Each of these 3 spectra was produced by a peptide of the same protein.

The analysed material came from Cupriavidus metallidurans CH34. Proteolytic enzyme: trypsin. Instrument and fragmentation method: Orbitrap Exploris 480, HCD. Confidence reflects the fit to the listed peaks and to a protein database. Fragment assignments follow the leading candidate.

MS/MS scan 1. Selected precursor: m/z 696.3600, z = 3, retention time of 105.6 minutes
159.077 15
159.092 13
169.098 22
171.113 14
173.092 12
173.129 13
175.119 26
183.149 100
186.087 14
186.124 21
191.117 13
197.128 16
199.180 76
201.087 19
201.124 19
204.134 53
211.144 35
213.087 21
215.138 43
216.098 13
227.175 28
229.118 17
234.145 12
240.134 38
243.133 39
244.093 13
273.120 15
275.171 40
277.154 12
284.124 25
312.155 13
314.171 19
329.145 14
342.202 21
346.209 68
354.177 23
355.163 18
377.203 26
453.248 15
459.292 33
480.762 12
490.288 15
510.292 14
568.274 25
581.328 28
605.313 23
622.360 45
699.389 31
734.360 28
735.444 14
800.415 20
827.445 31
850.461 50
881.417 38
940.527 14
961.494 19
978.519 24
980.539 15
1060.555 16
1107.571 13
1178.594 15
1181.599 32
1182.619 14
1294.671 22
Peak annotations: 204.134: y2 +GK | 275.171: y3 +A | 346.209: y4 +A | 459.292: y5 +I | 622.360: y6 +Y | 735.444: y7 +L | 850.461: y8 +D | 978.519: y9 +Q | 1107.571: y10 +E | 1178.594: y11 +A | 227.175: b2 +LI | 342.202: b3 +D | 510.292: b5 +PA | 581.328: b6 +A | 186.124: y2-H2O | 961.494: y9-NH3 | 480.762: y9-H2O^2 | 199.180: a2 | 240.134: int PAA | 284.124: int DPA | 329.145: int NVD | 354.177: int PAAN | 355.163: int DPAA | 453.248: int PAANV | 568.274: int PAANVD
ID: LIDPAANVDAEQDLYIAAGK
Posterior probability: 99%
Also possible: n/a

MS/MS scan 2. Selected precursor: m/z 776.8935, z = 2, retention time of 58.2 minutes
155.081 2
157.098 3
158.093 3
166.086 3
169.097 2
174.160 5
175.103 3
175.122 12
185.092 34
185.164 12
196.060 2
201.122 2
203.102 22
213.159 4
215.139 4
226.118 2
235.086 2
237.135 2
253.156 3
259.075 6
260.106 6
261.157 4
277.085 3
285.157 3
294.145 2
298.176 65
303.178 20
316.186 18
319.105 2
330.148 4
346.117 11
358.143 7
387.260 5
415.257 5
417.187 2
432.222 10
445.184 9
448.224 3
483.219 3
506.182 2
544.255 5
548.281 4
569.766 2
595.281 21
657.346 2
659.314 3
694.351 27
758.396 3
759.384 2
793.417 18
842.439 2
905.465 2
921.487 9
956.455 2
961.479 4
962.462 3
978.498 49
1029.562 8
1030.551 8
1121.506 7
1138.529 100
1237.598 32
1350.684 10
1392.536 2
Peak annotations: 175.122: y1 +R | 303.178: y2 +Q | 432.222: y3 +E | 595.281: y4 +Y | 694.351: y5 +V | 793.417: y6 +V | 921.487: y7 +Q | 978.498: y8 +G | 1138.529: y9 +C[+57.0215] | 569.766: y9^2 | 1237.598: y10 +V | 1350.684: y11 +L | 203.102: b2 +TT | 316.186: b3 +L | 415.257: b4 +V | 158.093: y1-NH3 | 961.479: y8-NH3 | 1121.506: y9-NH3 | 185.092: b2-H2O | 298.176: b3-H2O | 387.260: a4 | 185.164: int LV-CO | 213.159: int LV | 215.139: int TL | 260.106: int VC[+57.0215] | 285.157: int GQV | 346.117: int C[+57.0215]GQ | 445.184: int VC[+57.0215]GQ
ID: TTLVC[+57.0215]GQVVYEQR
Posterior probability: 99%
Also possible: n/a

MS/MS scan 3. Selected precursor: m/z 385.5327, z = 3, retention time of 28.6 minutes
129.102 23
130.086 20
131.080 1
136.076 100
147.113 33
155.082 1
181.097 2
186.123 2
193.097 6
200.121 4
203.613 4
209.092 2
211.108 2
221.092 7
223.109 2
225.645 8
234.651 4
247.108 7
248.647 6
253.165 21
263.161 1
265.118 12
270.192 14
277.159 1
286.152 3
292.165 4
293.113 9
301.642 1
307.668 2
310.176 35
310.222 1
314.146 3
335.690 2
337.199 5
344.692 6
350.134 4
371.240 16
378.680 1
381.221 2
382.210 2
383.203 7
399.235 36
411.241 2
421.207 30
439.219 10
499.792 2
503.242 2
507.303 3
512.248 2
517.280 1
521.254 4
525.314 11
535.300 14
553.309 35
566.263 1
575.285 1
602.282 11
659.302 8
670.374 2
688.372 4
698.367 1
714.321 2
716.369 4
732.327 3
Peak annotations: 147.113: y1 +K | 310.176: y2 +Y | 439.219: y3 +E | 602.282: y4 +Y | 301.642: y4^2 | 659.302: y5 +G | 378.680: y6^2 +P | 521.254: y8^2 +RE | 270.192: b2 +LR | 399.235: b3 +E | 200.121: b3^2 | 248.647: b4^2 +P | 553.309: b5 +G | 277.159: b5^2 | 716.369: b6 +Y | 129.102: y1-H2O | 130.086: y1-NH3 | 292.165: y2-H2O | 421.207: y3-H2O | 211.108: y3-H2O^2 | 512.248: y8-H2O^2 | 253.165: b2-NH3 | 381.221: b3-H2O | 382.210: b3-NH3 | 535.300: b5-H2O | 698.367: b6-H2O | 371.240: a3 | 525.314: a5 | 688.372: a6 | 155.082: int PG | 193.097: int GY-CO | 221.092: int GY | 265.118: int YE-CO | 286.152: int RE | 293.113: int YE | 350.134: int GYE | 383.203: int REP | 136.076: imm Y
ID: LREPGYEYK
Posterior probability: 99%
Also possible: n/a

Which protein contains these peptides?
Dihydroorotase (DHOase) (pyrX, Q1LJR4).

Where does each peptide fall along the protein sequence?
LIDPAANVDAEQDLYIAAGK (25-44), LREPGYEYK (79-87), TTLVCGQVVYEQR (427-439).

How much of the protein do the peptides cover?
The covered part amounts to 42 of 439 residues (10%).